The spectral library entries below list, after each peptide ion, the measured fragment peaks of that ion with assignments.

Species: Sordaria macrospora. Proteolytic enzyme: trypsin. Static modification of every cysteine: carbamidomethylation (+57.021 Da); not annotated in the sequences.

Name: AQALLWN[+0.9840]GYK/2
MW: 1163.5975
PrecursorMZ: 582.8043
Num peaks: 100
84.045 5 imm(Q-NH3)
84.081 11 imm(K-NH3)
86.097 82 imm(L/I)
88.040 2
89.071 27
101.071 7 imm(Q)
102.055 3
110.071 6
120.081 25
129.102 19 y1-H2O
130.086 9 y1-NH3
131.118 4
136.076 27 imm(Y)
143.118 2
147.113 16 y1
155.081 2
157.134 14
159.092 13 imm(W)
166.050 7
173.128 5
175.119 6
183.076 27 b2-NH3
185.129 12
185.165 88
187.107 7
198.600 2
199.182 2
200.103 64 b2
201.124 6
207.113 7
213.160 65
217.136 2
220.151 2
226.120 2
227.176 2
229.100 12
235.109 2
247.144 4
254.114 4 b3-NH3
259.124 2
262.140 14
271.140 33 b3
272.174 2
281.126 2
284.196 32
298.212 5 int. ALL
310.177 4 y2
313.186 2 int. QAL
332.160 2
339.205 2
342.184 6
343.208 5
357.178 2
359.675 5
367.198 25 y3
372.153 3
373.162 2
377.167 13
381.250 2
384.225 4 b4
400.206 3
419.263 2
437.290 3
449.239 2
457.210 16
457.287 4
464.214 3 y4-H2O
482.223 44 y4
490.251 14
494.210 2
538.283 4
572.240 16
576.283 2
586.336 2
590.252 4
621.291 10
650.288 7
651.280 3 y5-NH3
653.290 2
668.305 33 y5
670.423 9
673.326 2
700.332 7
704.349 2
711.448 4
718.345 100
770.363 2
781.386 29 y6
799.394 4
863.393 2
881.408 24
894.475 18 y7
923.412 8
947.489 5
950.465 2
952.444 45
965.511 37 y8
980.515 3
1065.514 5
1076.529 3 y9-NH3
Probability correct: 99%

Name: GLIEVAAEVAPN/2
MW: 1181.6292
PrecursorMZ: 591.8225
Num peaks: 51
86.093 23
120.081 2
133.061 5 y1
143.118 4 a2
157.134 1
169.097 2 int. AP
171.113 5 b2
185.128 2
201.086 2 int. AE
213.087 10 y2-NH3
230.113 100 y2
239.175 1
242.150 2 int. VAA
243.133 6 int. IE
254.149 1
272.123 3 int. AAE
272.159 1
282.144 2 int. EVA-H2O
284.196 6 b3
300.155 7 int. EVA
343.159 2
353.182 3
367.235 1
371.190 7 int. EVAA
381.212 2
385.246 2 a4
399.222 2
413.237 8 b4
439.255 1
442.226 6
470.263 4
484.272 2
500.238 1
512.310 2 b5
538.321 1
541.295 5
555.318 2
565.281 3
583.343 3 b6
599.306 2
601.293 15
626.375 1
654.382 4 b7
670.338 2
684.358 1
685.425 7
712.381 1
744.399 1
783.434 5 b8
798.505 2
872.454 1
Probability correct: 99%

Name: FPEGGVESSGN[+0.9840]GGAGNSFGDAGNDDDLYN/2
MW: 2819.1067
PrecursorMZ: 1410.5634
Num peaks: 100
217.134 9 a2
227.102 30 int. PE
229.118 11 int. VE
245.128 14 b2
249.160 31 int. LY-CO
277.154 22 int. LY
279.097 33 y2-NH3
284.125 18 int. PEG
296.123 93 y2
341.146 15 int. PEGG
343.163 7 int. EGGV
344.144 25 int. DDL
346.088 33 int. DDD
358.133 10 int. DAGN
374.172 25 b3
392.183 8 y3-NH3
402.126 7 int. GNDD
412.217 21
431.184 11 b4
440.214 38 int. PEGGV
459.174 16 int. DDDL
460.129 16 int. NDDD
473.162 9
482.116 10
488.213 9 b5
499.143 11
500.129 17
517.147 32
530.190 7
553.149 7
559.288 54 a6
569.260 60
571.166 12
587.283 63 b6
588.187 28
613.214 18
622.239 11 y5-NH3
630.233 40
645.213 8
656.284 28
684.244 16
688.326 14 a7
698.319 7 b7-H2O
701.268 10
716.324 100 b7
725.198 9
742.222 10
743.214 17
760.234 24
776.276 14
785.341 19 b8-H2O
793.294 21
803.355 29 b8
816.303 14
838.281 7
846.328 8
855.304 13
872.378 7 b9-H2O
873.324 34
890.382 16 b9
907.311 25
915.361 16
925.353 20 y8
947.403 29 b10
994.329 18
1002.371 7
1020.376 16
1036.382 16
1044.416 21 b11-H2O
1062.437 83 b11
1101.430 13 b12-H2O
1119.455 21 b12
1120.437 20
1158.448 7 b13-H2O
1165.401 9
1168.433 25 y11
1176.472 21 b13
1219.518 8 a14
1229.484 21 b14-H2O
1247.500 41 b14
1248.524 33
1271.488 13
1287.520 7 b15-NH3
1304.525 14 b15
1315.486 15 y12
1400.542 11
1418.577 80 b16
1487.553 12
1488.587 21 b17-NH3
1505.576 8
1506.592 14
1617.631 23
1634.637 13
1635.658 30 b18-NH3
1652.656 9 b18
1653.675 19
1807.679 8 b20-NH3
1824.725 24 b20
1877.733 16 b21-H2O
1895.751 19 b21
Probability correct: 99%

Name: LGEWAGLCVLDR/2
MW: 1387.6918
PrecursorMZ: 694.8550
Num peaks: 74
102.052 5
110.071 1
120.081 2
129.102 2
130.065 4
132.081 2
136.076 2
143.118 4 a2
157.061 1
159.092 24 imm(W)
170.060 1
171.113 19 b2
175.119 21 y1
185.128 2
187.071 5 int. GE
187.087 1
197.128 1
201.123 1 int. LD-CO
215.139 1
229.117 1 int. LD
230.130 3 int. WA-CO
242.149 2 int. AGL
244.165 2
258.125 5 int. WA
270.124 3
272.159 3 a3
288.134 3 int. EW-CO
290.146 5 y2
298.119 6 int. EW-H2O
300.155 19 b3
315.142 2
316.129 5 int. EW
326.171 3
331.143 2 int. GLC
339.201 1
355.141 1 int. GEW-H2O
369.155 2 int. EWA-H2O
371.193 3
373.150 10 int. GEW
387.164 1 int. EWA
403.231 7 y3
416.192 1
426.177 4
428.224 1
440.228 2
441.212 2
444.188 8 int. GEWA
458.240 6 a4
468.223 1 b4-H2O
486.235 6 b4
489.275 2
502.300 7 y4
511.265 2
512.249 4
529.278 3 a5
536.763 1 y9-NH3++
539.259 1 b5-H2O
557.271 8 b5
560.318 4
586.297 1 a6
614.294 2 b6
631.355 4
645.296 1 y5-NH3
662.330 28 y5
732.399 7
741.420 1
758.434 1
775.413 14 y6
832.435 100 y7
886.442 1 y8-NH3
903.473 79 y8
1089.554 25 y9
1218.597 3 y10
1275.617 10 y11
Probability correct: 99%

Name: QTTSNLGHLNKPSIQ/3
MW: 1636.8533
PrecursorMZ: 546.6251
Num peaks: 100
129.102 10
130.050 60 y1-NH3
140.070 35
143.082 6
147.077 100 y1
157.097 9 int. PS-CO
161.092 11 int. TS-CO
167.080 11 int. PS-H2O
171.076 5 int. TS-H2O
184.108 21
185.092 46 int. PS
189.087 6 int. TS
195.075 6
200.139 9 int. NL-CO
202.082 14 int. SN
202.118 12 a2
212.103 18 b2-H2O
213.087 16 b2-NH3
226.118 3
228.134 7 int. NL
230.114 14 b2
243.143 3
250.118 3
251.151 7 int. HL
260.161 25 y2
268.129 13
278.113 4
280.166 11 int. PSI-H2O
296.124 12
298.176 11 int. PSI
301.838 3
303.130 8 int. TSN
308.171 14 int. LGH
314.135 3 b3-NH3
337.151 7
365.146 7
383.158 5
389.171 6
397.201 14
422.215 6 int. NLGH
426.275 6
427.225 5
444.245 66 y4
467.741 4 b9-H2O++
479.193 3
481.249 4
482.600 9
496.217 4
509.247 7
514.226 21 b5-H2O
523.283 3
524.762 8 b10-H2O++
533.278 5
535.297 3
540.312 7
550.309 8
567.325 4
572.341 13 y5
580.292 3
582.303 4
588.805 3 b11-H2O++
592.274 4
602.326 3 y11-NH3++
610.290 5
617.848 6
618.362 3
622.330 10
627.308 9 b6-H2O
628.293 3 b6-NH3
645.849 7 y12-NH3++
653.398 10
654.354 28 y12++
684.333 46 b7-H2O
686.383 44 y6
697.361 3
723.384 9
736.366 4
737.384 7
777.419 3
790.452 6
793.398 3
799.466 52 y7
821.387 32 b8-H2O
829.463 3
847.475 18
848.466 3
864.472 6
936.518 40 y8
960.557 6
965.511 6
993.553 42 y9
1048.511 10 b10-H2O
1065.520 4
1106.633 19 y10
1161.627 3
1220.667 20 y11
1262.677 4
1342.672 7
1408.748 28 y13
1619.847 23
Probability correct: 99%